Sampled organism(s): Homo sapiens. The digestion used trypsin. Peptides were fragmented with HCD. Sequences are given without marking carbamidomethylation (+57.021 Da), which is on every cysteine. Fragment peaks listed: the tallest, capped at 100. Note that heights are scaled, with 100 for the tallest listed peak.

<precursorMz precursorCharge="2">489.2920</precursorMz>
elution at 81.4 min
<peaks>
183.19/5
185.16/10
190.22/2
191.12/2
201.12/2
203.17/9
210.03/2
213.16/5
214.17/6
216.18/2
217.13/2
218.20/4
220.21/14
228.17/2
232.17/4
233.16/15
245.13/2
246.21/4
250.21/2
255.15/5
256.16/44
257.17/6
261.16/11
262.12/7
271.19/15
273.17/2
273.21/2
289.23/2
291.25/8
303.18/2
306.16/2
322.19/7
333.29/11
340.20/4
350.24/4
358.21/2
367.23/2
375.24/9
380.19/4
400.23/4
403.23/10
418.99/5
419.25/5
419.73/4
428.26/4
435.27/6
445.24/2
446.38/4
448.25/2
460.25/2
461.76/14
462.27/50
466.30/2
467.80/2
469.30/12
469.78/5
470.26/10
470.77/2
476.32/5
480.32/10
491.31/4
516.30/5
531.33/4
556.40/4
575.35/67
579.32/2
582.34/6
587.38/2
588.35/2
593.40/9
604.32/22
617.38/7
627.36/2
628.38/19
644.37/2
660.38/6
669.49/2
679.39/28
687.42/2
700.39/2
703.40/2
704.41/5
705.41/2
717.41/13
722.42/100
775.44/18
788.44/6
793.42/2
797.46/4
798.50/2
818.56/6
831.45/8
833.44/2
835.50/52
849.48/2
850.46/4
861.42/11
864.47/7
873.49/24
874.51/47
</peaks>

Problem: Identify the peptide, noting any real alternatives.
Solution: [Carbamyl]-VLFLSTVR
Confidence: 99%

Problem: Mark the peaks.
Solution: 375.24: y3+ | 462.27: y4+ | 575.35: y5+ | 722.42: y6+ | 835.50: y7+ | 256.16: b2+ | 403.23: b3+ | 358.21: y3-NH3+ | 445.24: y4-NH3+ | 228.17: a2+

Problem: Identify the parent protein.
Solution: Probable helicase with zinc finger domain (HELZ, P42694), residues 990 to 997.

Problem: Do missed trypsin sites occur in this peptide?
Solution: There are none.

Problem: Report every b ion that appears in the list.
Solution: b2 and b3.

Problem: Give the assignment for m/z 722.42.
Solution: Peak m/z 722.42 -> y6+: the last 6 residues (FLSTVR), charge 1+.